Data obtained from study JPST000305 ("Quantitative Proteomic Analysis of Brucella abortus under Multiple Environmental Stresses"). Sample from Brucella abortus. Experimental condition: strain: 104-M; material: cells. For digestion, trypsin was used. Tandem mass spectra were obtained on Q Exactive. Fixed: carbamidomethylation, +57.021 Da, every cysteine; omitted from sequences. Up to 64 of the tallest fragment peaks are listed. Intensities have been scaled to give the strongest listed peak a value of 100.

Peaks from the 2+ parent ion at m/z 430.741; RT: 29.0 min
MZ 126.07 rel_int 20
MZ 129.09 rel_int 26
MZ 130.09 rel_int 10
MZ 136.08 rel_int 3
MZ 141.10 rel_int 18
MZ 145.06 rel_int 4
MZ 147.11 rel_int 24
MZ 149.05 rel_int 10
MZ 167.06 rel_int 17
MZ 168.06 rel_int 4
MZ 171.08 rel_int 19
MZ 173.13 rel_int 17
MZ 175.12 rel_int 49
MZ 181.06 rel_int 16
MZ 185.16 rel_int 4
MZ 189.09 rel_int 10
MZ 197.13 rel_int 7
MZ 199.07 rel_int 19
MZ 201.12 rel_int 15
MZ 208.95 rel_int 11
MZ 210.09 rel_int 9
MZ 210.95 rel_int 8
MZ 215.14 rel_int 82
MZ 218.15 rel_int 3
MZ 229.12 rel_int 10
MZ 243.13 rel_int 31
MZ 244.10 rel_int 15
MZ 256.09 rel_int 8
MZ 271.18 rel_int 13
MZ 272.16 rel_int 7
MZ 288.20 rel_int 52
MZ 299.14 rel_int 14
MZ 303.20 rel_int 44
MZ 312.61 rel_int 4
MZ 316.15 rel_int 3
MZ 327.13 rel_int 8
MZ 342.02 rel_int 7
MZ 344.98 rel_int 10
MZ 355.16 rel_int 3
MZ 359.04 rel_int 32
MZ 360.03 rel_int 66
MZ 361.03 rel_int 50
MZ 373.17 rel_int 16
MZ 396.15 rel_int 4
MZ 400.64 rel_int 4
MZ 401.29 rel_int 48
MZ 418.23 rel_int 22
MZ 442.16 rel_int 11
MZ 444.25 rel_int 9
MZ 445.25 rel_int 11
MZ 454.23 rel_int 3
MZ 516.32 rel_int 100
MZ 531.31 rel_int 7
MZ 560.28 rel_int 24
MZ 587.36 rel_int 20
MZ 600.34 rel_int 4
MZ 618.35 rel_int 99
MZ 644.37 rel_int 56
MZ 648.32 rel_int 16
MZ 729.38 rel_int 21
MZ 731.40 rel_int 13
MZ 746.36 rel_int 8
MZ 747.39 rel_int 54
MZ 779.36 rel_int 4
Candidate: LESIDGVK - near certain, 99%
Mods: none; Molecular formula: C37H65N9O14; Share of listed intensity explained: 31%; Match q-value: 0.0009; Source protein: Phosphoribosylamine--glycine ligase (purD, Q57EV1); Location: 353-360; Species: Brucella abortus; Measured neutral mass: 859.467 Da
What each peak is: {"618.35": "y6", "215.14": "a2", "747.39": "y7", "303.20": "y3", "243.13": "b2", "147.11": "y1", "418.23": "y4", "729.38": "y7-H2O", "373.17": "internal-SIDG", "130.09": "y1-NH3", "531.31": "y5", "316.15": "internal-SID"}
Probable co-eluting peptide: ESGADILR (2+), giving y1 175.12, y2 288.20, y3 401.29, y4 516.32, y5 587.36, y6 644.37